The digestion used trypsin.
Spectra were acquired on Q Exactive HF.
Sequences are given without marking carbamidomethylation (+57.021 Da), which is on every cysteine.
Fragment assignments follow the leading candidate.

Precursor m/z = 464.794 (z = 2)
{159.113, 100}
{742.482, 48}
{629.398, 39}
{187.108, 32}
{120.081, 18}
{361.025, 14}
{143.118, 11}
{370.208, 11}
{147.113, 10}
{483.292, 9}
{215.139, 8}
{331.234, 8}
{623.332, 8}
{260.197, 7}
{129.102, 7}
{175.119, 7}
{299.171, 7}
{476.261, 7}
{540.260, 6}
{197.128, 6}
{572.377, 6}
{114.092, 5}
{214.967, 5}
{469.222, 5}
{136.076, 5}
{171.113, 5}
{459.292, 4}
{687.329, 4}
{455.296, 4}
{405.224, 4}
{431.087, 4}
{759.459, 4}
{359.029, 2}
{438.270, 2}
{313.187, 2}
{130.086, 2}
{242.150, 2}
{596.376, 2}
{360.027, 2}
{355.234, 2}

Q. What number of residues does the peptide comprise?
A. A total of 9 residues.

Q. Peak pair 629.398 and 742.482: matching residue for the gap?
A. Gap of 113.084 observed, consistent with residue mass 113.084 for leucine or isoleucine (L/I).

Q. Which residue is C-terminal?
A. That is lysine (K).

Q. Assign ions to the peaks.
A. {"129.102": "y1-H2O+", "130.086": "y1-NH3+", "143.118": "internal-LG-CO", "147.113": "y1+", "159.113": "a2+", "171.113": "internal-LG", "187.108": "b2+", "242.150": "internal-LQ", "260.197": "y2+", "299.171": "internal-GLQ", "313.187": "internal-LQA", "331.234": "y3+", "370.208": "internal-GLQA", "459.292": "y4+", "572.377": "y5+", "629.398": "y6+", "742.482": "y7+"}

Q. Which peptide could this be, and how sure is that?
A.
* SVLGLQALK, probability 99%

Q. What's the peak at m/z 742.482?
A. The peak at m/z 742.482 comes from y7+, that is, the last 7 residues (LGLQALK), charge 1+.

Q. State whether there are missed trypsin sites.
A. None.

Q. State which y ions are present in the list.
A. y1, y2, y3, y4, y5, y6 and y7.